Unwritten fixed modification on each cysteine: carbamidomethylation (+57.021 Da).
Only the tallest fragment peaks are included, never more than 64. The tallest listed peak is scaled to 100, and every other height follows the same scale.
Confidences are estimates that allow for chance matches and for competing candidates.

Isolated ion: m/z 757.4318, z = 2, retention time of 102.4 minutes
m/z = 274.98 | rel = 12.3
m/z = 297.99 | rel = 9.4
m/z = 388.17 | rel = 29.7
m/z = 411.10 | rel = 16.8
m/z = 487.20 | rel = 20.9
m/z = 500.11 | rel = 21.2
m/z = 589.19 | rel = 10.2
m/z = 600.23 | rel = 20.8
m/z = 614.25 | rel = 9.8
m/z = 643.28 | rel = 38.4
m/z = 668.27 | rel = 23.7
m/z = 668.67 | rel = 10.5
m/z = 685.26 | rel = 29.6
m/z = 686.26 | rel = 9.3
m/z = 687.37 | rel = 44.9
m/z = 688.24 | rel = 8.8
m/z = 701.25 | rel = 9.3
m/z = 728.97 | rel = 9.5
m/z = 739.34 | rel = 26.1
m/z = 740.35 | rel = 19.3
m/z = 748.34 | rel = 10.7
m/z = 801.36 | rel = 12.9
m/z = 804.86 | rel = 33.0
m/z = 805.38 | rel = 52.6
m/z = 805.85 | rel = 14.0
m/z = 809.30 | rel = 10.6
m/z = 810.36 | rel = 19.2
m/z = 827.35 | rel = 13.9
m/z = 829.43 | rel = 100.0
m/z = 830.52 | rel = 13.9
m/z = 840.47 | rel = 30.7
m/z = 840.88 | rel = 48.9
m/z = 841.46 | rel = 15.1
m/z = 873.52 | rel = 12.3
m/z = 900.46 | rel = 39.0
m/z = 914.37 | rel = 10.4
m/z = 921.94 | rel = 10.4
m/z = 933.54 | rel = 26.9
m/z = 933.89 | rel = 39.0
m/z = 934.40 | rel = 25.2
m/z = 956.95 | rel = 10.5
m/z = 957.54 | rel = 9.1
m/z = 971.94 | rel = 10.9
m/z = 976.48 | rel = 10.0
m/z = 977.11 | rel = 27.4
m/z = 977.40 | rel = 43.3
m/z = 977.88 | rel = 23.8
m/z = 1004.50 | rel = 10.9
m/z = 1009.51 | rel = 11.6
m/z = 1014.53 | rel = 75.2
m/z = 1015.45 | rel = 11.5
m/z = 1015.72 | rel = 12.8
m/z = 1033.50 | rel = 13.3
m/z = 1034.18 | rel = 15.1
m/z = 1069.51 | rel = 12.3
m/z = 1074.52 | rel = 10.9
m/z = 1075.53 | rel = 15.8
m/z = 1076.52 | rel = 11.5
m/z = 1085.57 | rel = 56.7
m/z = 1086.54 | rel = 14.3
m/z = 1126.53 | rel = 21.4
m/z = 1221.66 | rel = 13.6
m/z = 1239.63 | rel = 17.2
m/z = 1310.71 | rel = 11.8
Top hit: DISLANAAASLVIAGK [confident]
Mods: none; Formula: C66H116N18O22; Precursor error: -1.4 ppm; Share of listed intensity explained: 56%; Order taken from the database: D1-I2, S3-L4, G15-K16
Identified fragments: y(3) 274.98; b(3)-H2O 297.99; y(4) 388.17; b(4)-H2O 411.10; y(5) 487.20; b(5) 500.11; y(6) or y(13)²⁺ 600.23; b(6) 614.25; y(14)²⁺ 643.28; b(7)-NH3 668.27; b(7) 685.26; b(7) isotope 686.26; y(7) 687.37; y(7) isotope 688.24; b(8)-NH3 739.34; parent-H2O²⁺ 748.34; b(9)-H2O 809.30; b(9)-NH3 810.36; b(9) 827.35; y(9) 829.43; y(9) isotope 830.52; y(10) 900.46; b(10) 914.37; b(11)-H2O 1009.51; y(11) 1014.53; y(11) isotope 1015.45; y(12) 1085.57; y(12) isotope 1086.54; b(12) 1126.53; b(13)-H2O 1221.66; b(13) 1239.63; b(14) 1310.71

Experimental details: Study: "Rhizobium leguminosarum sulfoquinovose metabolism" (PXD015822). The sample comes from Rhizobium cf. leguminosarum. The proteins had been digested by trypsin. Which instrument and fragmentation? LTQ Orbitrap Elite and CID. Expect fragment mass errors of up to 0.5 m/z.